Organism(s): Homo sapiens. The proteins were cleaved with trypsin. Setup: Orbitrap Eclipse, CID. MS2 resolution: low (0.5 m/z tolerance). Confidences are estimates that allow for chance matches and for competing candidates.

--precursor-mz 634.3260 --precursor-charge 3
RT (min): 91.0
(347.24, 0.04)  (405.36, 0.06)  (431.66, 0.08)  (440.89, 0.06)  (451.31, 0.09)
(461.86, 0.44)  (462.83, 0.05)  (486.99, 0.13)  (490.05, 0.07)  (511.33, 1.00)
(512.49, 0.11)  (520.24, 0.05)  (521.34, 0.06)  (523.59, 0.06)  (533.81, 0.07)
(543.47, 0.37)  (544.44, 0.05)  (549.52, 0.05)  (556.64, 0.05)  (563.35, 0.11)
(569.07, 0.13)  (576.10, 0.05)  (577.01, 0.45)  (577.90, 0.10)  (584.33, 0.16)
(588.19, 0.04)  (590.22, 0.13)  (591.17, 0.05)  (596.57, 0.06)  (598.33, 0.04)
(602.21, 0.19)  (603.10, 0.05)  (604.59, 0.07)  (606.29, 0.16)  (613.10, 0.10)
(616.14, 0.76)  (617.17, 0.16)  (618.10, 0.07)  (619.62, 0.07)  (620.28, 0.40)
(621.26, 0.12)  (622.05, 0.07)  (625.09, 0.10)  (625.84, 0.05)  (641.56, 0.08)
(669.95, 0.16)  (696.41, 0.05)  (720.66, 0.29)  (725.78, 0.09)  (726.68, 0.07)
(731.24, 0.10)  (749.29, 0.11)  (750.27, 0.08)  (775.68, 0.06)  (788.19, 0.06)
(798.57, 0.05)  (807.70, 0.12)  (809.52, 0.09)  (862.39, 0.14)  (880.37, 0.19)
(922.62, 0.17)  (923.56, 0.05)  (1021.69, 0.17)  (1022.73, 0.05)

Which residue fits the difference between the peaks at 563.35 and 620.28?
Observed 56.93, residue mass 57.02, matched to glycine (G).

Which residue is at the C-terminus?
R, that is, arginine.

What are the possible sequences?
[TMTpro]-DYLLLVMEGTDDGR [almost certain]

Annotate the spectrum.
347.24 = y3; 440.89 = y8(2+); 461.86 = b5(2+); 511.33 = b6(2+); 563.35 = y5; 577.01 = b7(2+); 602.21 = y6-H2O; 603.10 = y6-H2O+i; 620.28 = y6; 621.26 = y6+i; 641.56 = b8(2+); 669.95 = b9(2+); 696.41 = b3; 720.66 = b10(2+); 749.29 = y7; 809.52 = b4; 862.39 = y8-H2O; 880.37 = y8; 922.62 = b5; 923.56 = b5+i; 1021.69 = b6; 1022.73 = b6+i

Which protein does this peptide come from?
Adipocyte plasma membrane-associated protein (APMAP, Q9HDC9), residues 225 to 238.

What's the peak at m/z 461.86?
The peak at m/z 461.86 comes from b5(2+), that is, the first 5 residues (DYLLL), charge 2+.